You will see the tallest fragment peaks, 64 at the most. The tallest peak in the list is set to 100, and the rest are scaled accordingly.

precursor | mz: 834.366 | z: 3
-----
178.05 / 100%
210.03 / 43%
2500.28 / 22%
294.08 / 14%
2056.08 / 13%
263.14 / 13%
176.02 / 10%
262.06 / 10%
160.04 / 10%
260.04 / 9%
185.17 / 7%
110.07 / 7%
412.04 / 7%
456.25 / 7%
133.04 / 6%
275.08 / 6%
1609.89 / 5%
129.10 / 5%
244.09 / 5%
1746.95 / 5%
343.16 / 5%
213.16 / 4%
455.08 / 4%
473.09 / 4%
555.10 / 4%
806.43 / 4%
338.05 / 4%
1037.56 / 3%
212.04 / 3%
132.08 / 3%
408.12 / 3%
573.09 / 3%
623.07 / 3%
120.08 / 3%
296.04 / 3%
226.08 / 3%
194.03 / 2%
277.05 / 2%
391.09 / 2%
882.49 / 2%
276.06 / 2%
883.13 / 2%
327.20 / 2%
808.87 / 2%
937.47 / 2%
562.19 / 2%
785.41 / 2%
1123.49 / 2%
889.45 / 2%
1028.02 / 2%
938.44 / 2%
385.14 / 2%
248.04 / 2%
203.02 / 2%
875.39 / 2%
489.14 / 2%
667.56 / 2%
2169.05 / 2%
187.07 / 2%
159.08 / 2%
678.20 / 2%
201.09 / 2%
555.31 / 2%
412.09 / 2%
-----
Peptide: LVNEVTEFAKTC[+57.0215]VADESAENC[+57.0215]D
Conf.: fairly high, 90%
Modified residues: carbamidomethylation on C12 and carbamidomethylation on C21
Formula: C102H161N27O42S2
Bonds covered: 7 of 21
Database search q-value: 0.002
From protein: Albumin (ALB, P02768)
Position in protein: 66-87
Taxon: Homo sapiens
Residues whose order the peaks leave open: L1-V2, T6-E7, F8-E19, C21-D22
Peaks accounted for: y2 294.08, a2 185.17, b4 456.25, imm C(cam) 133.04, b2 213.16, y3 408.12, imm F 120.08, y3-NH3 391.09, y2-H2O 276.06, b3 327.20, b7 785.41, b17-H2O^2 938.44, y6-NH3 678.20, b5 555.31

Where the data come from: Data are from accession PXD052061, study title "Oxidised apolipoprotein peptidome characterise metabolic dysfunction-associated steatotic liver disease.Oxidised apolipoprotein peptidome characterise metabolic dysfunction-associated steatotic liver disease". Origin (species): Homo sapiens. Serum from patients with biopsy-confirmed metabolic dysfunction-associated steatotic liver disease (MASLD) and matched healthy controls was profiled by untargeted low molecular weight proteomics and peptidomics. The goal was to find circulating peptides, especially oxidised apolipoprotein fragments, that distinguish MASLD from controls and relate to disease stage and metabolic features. Sample details: material: serum. The peptides were measured without protease digestion. Instrument: Q Exactive.